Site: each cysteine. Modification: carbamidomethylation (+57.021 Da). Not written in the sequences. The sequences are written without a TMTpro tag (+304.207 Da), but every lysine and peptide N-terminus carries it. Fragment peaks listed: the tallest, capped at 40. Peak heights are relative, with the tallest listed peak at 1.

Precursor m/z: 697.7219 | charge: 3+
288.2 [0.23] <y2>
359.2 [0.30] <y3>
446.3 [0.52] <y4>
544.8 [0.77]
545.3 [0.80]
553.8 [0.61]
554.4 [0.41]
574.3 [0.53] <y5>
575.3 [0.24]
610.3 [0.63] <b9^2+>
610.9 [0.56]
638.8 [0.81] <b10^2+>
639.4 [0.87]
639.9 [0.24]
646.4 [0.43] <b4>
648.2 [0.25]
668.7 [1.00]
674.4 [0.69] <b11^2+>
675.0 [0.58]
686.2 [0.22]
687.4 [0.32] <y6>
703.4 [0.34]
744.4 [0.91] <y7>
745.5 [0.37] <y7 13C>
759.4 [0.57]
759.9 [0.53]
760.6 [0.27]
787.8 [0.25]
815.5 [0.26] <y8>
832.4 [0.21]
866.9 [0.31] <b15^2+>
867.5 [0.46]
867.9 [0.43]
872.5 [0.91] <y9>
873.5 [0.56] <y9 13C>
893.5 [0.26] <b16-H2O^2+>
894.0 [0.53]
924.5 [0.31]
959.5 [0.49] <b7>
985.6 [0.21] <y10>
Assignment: VGNAPDTFLGAGLQSALR
Est. probability: 0.99
Not ruled out: none close
Elemental formula: C86[13C]7H152N24[15N]2O28
Theoretical neutral mass: 2090.1445 Da
Precursor error: -0.3 ppm
Explained intensity: 45%
Protein match: NADH-dependent dehydrogenase (KY5_0820, A0A291Q2V0)
Position in protein: 120-137
Species: Streptomyces formicae
Order taken from the database: V1-A4, P5-T7, L17-R18

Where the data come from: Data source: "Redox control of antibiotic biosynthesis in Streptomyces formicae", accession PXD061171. Organism(s): Streptomyces formicae. Experimental condition: material: whole-cell biomass; medium: SFM agar; time: 5 days growth. The sample was digested using trypsin. Spectra were acquired by CID fragmentation; the instrument was Orbitrap Eclipse. Fragment m/z values are accurate only to about 0.5.